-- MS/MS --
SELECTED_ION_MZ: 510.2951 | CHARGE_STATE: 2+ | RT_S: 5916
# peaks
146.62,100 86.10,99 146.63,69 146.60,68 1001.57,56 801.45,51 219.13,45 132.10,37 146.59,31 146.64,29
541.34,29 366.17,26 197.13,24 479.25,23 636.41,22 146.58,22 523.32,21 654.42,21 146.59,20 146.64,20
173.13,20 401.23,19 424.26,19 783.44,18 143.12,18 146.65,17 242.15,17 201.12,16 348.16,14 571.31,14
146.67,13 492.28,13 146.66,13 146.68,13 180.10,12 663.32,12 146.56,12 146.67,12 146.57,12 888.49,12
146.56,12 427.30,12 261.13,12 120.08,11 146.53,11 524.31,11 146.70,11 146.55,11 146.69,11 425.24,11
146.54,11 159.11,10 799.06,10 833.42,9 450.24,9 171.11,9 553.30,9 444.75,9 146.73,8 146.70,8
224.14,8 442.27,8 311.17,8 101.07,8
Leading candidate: QLSLVLM(ox)SL
Estimated confidence: 0.99
Elemental formula: C45H82N10O14S; Calculated mass: 1018.5733 Da; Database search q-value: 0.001; Protein match: Small integral membrane protein 30 (SMIM30, A4D0T7); Protein's organism: Homo sapiens; Observed mass: 1018.576 Da
Matched peaks: 86.10 [imm(L/I)], 101.07 [a1], 132.10 [y1], 201.12 [y2-H2O], 219.13 [y2], 224.14 [b2-H2O], 242.15 [b2], 311.17 [b3-H2O], 348.16 [y3-H2O], 366.17 [y3], 424.26 [b4-H2O], 425.24 [b4-NH3], 442.27 [b4], 479.25 [y4], 523.32 [b5-H2O], 524.31 [b5-NH3], 541.34 [b5], 636.41 [b6-H2O], 654.42 [b6], 783.44 [b7-H2O], 801.45 [b7], 888.49 [b8]

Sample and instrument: Species sampled: Homo sapiens. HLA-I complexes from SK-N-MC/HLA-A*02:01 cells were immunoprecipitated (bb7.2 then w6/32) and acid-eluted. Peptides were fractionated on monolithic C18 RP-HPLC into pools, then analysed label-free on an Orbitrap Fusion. Recorded for this sample: run type: fraction series; strain: SK-N-MC expressing HLA-A*02:01; material: cells; health: Ewing sarcoma; treatment: untreated; extract: HLA class I peptides (bb7.2 immunoprecipitation); fraction: 5. These are peptides measured without any protease digest. MS instrument: Orbitrap Fusion.